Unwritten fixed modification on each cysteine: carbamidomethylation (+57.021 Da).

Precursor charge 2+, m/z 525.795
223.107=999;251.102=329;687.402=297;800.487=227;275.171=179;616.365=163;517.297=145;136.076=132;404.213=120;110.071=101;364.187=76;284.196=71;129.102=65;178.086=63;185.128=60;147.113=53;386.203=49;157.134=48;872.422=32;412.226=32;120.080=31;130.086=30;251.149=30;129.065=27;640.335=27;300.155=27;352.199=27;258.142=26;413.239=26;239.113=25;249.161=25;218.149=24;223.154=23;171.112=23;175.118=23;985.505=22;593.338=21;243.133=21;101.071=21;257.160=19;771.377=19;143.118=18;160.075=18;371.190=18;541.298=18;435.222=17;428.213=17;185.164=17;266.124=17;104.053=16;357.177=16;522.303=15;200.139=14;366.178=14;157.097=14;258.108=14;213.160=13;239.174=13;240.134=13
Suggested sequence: SYLAVIEGAK
Chance of being right: 0.99
PTMs: none
Monoisotopic mass: 1049.5757 Da
Explained intensity: 83%
Cleavages seen: 8 of 9
Protein match: Tyrosine-protein phosphatase non-receptor type 1 (PTPN1, P18031)
Taxon: Homo sapiens
Order not shown by the fragments: S1-Y2
Matched peaks: 101.071 (int(GA-CO)) | 129.065 (int(GA)) | 129.102 (y1-H2O) | 130.086 (y1-NH3) | 136.076 (imm(Y)) | 143.118 (int(AV-CO)) | 147.113 (y1) | 157.134 (int(LA-CO)) | 171.112 (int(AV)) | 185.128 (int(LA)) | 185.164 (int(VI-CO)) | 200.139 (y2-H2O) | 213.160 (int(VI)) | 218.149 (y2) | 223.107 (a2) | 243.133 (int(IE)) | 251.102 (b2) | 257.160 (y3-H2O) | 258.108 (int(EGA)) | 258.142 (y3-NH3) | 275.171 (y3) | 284.196 (int(LAV)) | 300.155 (int(IEG)) | 364.187 (b3) | 371.190 (int(IEGA)) | 386.203 (y4-H2O) | 404.213 (y4) | 413.239 (int(AVIE)) | 435.222 (b4) | 517.297 (y5) | 616.365 (y6) | 687.402 (y7) | 800.487 (y8)

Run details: Taxonomy: Homo sapiens. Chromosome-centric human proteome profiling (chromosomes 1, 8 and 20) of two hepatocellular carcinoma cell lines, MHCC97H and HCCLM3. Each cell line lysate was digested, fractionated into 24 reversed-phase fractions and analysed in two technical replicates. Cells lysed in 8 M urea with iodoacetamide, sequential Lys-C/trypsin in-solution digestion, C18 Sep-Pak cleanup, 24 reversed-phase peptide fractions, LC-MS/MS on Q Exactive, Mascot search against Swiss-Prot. Conditions of this sample: run type: fraction series; strain: HCCLM3; material: cells; health: hepatocellular carcinoma; method: Q Exactive, data-dependent LC-MS/MS. The technique used to fragment the peptides was HCD.